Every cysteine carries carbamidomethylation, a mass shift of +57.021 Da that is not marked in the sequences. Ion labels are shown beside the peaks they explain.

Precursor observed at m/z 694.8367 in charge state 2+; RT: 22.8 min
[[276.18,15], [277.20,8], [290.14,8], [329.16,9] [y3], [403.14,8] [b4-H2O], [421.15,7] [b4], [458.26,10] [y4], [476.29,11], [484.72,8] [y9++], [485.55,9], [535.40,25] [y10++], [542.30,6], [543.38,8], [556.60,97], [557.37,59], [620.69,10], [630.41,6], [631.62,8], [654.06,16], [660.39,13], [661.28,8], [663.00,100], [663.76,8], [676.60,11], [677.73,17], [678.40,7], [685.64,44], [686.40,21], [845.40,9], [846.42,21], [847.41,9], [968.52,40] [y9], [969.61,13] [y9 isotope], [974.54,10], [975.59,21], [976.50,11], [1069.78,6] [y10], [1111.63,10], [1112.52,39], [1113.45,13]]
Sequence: M[+15.9949]GDTPGEKVEGPR [99%]
Bond coverage: 4 of 12

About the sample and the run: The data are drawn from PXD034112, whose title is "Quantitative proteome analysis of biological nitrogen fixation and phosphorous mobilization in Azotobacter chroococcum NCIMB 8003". Sample details: organism: Azotobacter chroococcum; strain: NCIMB 8003; material: cells. Proteins were proteolysed with trypsin. Setup: Orbitrap Fusion, CID. Low-resolution MS/MS; allow 0.5 m/z on fragment masses.